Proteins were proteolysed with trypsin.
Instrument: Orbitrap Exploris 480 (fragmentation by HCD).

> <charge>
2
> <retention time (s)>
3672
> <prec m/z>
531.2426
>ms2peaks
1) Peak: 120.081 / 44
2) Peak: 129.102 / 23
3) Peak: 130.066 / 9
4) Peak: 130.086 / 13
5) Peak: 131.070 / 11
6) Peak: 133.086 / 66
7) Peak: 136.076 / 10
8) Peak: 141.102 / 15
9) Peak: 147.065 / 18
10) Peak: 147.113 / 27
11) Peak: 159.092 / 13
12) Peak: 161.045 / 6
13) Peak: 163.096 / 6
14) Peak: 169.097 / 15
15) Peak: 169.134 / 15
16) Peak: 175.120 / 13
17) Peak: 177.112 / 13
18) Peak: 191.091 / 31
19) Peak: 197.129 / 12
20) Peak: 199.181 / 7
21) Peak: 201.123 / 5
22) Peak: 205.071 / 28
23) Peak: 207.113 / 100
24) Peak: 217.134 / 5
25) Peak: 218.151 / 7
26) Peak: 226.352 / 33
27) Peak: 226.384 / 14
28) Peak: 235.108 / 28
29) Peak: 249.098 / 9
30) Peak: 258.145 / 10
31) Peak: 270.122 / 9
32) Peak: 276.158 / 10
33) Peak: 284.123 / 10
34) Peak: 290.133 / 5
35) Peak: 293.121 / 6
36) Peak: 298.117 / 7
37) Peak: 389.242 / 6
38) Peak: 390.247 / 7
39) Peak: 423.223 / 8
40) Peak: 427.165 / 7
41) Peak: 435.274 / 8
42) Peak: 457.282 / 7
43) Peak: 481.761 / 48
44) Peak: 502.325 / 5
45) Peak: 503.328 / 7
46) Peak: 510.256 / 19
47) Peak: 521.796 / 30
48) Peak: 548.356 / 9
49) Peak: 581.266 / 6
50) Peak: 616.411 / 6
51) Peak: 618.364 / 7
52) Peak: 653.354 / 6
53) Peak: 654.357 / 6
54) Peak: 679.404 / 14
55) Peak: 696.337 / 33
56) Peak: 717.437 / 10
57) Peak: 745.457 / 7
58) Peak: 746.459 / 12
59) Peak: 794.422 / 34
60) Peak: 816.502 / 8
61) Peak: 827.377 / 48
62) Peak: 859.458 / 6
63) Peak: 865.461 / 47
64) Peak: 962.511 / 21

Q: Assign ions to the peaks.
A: 207.113 -> a2, 827.377 -> y6, 120.081 -> imm F, 696.337 -> y5, 235.108 -> b2, 147.113 -> y1, 129.102 -> y1-H2O, 510.256 -> y4, 130.086 -> y1-NH3, 159.092 -> imm W, 258.145 -> y2-H2O, 276.158 -> y2, 423.223 -> y3

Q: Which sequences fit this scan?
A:
  SFMWSFEK (confidence 99%)

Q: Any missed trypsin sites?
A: No missed cleavages.

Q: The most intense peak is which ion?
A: Ion a2 is the peak at m/z 207.113: the first 2 residues (SF), charge 1+, minus CO.

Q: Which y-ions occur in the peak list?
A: y1, y2, y3, y4, y5 and y6.

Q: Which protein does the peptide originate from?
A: Protein FAM83H (FAM83H, Q6ZRV2), residues 246 to 253.